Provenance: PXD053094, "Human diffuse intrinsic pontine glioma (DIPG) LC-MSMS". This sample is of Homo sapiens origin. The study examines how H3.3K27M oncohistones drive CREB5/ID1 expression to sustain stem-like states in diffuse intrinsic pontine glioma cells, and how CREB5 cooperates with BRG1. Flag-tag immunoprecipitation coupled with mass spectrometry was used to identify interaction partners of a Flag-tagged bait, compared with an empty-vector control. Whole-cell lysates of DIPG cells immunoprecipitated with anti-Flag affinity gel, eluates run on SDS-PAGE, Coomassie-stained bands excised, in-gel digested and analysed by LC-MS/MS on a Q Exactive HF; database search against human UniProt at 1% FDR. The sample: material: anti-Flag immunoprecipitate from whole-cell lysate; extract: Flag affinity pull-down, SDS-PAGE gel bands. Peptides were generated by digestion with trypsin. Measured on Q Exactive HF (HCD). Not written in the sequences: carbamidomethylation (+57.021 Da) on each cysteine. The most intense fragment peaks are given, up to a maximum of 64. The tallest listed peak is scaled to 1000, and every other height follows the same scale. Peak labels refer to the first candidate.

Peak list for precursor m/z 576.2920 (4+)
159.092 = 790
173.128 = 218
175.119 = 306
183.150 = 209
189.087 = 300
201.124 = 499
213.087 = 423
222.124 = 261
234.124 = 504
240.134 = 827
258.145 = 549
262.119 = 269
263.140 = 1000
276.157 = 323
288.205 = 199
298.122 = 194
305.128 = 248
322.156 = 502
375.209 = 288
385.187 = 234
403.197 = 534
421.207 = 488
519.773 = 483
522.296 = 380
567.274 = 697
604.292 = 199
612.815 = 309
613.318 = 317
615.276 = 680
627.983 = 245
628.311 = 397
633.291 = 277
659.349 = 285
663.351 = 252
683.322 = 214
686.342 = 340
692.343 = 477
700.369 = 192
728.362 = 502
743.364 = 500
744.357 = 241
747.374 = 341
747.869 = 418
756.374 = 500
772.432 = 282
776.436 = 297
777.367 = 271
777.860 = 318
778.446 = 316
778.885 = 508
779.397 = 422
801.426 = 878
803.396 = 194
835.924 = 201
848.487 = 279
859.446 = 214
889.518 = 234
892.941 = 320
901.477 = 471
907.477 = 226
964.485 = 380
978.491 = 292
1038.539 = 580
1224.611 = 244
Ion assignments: y2 (276.157), y4 (522.296), y5 (659.349), y6 (772.432), y7 (901.477), y8 (1038.539), y8++ (519.773), y9 (1224.611), y9++ (612.815), y10++ (686.342), y11++ (743.364), y12++ (778.885), y14++ (892.941), y15+++ (627.983), b2 (258.145), b3 (421.207), b5 (633.291), y9-NH3++ (604.292), b2-H2O (240.134), b3-H2O (403.197), b5-H2O (615.276), b6-H2O (728.362), int PD (213.087), int NF-CO (234.124), int NF (262.119), imm. W (159.092), y9++ isotope (613.318)
Matches:
- EKYPDLANFWHELHFVEK 99%
Modifications: none
Formula: C110H152N26O29
Theoretical neutral mass: 2301.1219 Da
Precursor error: +7.4 ppm
Bonds covered: 14 of 17
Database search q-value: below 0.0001
Species: Homo sapiens
Neutral mass: 2301.139 Da